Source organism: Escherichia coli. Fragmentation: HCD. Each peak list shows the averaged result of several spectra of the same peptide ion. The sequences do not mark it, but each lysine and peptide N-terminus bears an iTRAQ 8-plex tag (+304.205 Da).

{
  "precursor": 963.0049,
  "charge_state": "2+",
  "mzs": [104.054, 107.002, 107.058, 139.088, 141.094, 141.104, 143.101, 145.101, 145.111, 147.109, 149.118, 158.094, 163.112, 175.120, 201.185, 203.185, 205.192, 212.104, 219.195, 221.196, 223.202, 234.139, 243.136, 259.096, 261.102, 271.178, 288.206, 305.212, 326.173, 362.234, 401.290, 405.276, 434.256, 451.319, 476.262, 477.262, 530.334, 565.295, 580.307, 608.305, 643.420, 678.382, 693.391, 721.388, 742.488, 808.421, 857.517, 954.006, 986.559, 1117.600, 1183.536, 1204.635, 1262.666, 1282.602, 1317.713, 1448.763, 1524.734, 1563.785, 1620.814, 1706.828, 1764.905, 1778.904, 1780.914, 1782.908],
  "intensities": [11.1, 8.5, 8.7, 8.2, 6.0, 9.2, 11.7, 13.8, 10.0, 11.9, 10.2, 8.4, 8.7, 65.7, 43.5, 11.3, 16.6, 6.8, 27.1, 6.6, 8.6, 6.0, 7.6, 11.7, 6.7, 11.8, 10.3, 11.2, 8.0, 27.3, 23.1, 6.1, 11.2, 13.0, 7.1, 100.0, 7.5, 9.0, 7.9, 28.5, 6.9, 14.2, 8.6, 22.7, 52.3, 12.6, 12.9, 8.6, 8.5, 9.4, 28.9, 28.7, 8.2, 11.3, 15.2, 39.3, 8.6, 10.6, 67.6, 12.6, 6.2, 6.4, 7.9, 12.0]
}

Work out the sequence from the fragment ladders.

The precursor, m/z 963.0049 with charge state 2+, has neutral mass 1923.995 Da.

y ladder (C-terminus first), start = water + proton (19.018):
y1 175.120: +156.102 = R
y2 288.206: +113.086 = L/I
y3 401.290: +113.084 = L/I
y4 530.334: +129.044 = E
y5 643.420: +113.086 = L/I
y6 742.488: +99.068 = V
y7 857.517: +115.029 = D
y8 986.559: +129.042 = E
y9 1117.600: +131.041 = M
y10 1204.635: +87.035 = S
y11 1317.713: +113.078 = L/I
y12 1448.763: +131.050 = M
y13 1563.785: +115.022 = D
MH+ - last y ion: 361.22 = G with the terminal +304.21

The b-ion series, read from the N-terminus, with a start of 1.007 (one proton):
b1 362.234: +361.227 = G with the terminal +304.21
b2 477.262: +115.028 = D
b3 608.305: +131.043 = M
b4 721.388: +113.083 = L/I
b5 808.421: +87.033 = S
b? 1183.536: +375.115 = a gap that this step does not resolve
b? 1282.602: +99.066 = V
b? 1524.734: +242.132 = a gap that may be E + L/I (this step gives no order)
What remains between the final b ion and the whole peptide (MH+, less water)? 382.26 = a gap that this step does not resolve

The matching sequence is GDMLSMEDVLEILR, which has a calculated mass of 1923.995 Da. The masses do not tell L from I, so that choice is not read from the ladders.

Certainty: 99%
Peak labels: 175.12 (y1+); 288.21 (y2+); 401.29 (y3+); 530.33 (y4+); 643.42 (y5+); 742.49 (y6+); 857.52 (y7+); 986.56 (y8+); 1117.60 (y9+); 1204.64 (y10+); 1317.71 (y11+); 1448.76 (y12+); 1563.79 (y13+); 362.23 (b1+); 477.26 (b2+); 608.31 (b3+); 721.39 (b4+); 808.42 (b5+); 1183.54 (b8+); 1282.60 (b9+); 1524.73 (b11+); 158.09 (y1-NH3+); 271.18 (y2-NH3+); 580.31 (a3+); 693.39 (a4+); 954.01 (precursor-H2O++); 243.14 (int LE); 104.05 (Imm-M); 305.21 (intact tag)